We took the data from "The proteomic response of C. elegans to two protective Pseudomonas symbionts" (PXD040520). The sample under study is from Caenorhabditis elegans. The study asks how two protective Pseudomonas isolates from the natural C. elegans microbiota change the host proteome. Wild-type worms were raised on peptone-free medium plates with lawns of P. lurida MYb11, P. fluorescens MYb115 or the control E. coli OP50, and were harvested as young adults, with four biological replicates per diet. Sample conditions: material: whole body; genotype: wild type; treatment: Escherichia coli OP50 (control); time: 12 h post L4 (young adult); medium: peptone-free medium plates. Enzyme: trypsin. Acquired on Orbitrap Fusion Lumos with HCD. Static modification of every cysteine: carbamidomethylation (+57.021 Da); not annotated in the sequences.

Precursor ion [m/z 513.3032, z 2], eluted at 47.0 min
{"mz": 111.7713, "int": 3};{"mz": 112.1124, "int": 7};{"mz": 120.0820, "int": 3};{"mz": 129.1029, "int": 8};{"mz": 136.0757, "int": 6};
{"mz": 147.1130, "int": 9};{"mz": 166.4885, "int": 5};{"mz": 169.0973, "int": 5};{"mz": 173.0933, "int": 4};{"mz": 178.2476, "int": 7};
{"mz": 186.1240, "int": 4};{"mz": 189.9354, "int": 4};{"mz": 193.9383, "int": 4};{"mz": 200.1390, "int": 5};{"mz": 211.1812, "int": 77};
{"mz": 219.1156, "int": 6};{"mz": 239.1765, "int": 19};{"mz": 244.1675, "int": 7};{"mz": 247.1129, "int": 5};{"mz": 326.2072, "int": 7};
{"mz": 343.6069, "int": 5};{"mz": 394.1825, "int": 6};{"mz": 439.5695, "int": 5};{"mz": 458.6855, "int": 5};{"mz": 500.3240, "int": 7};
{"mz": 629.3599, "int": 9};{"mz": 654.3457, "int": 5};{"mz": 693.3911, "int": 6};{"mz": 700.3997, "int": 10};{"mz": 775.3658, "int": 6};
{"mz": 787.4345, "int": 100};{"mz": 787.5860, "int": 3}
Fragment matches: 129.1029 is y1-H2O, 147.1130 is y1, 200.1390 is internal AK, 211.1812 is a2, 239.1765 is b2, 244.1675 is y2, 326.2072 is b3, 500.3240 is y5, 629.3599 is y6, 654.3457 is b7, 700.3997 is y7, 787.4345 is y8
Top candidate: (+26.02)-VISAEGAKPK (likely)
Measured neutral mass: 1024.592 Da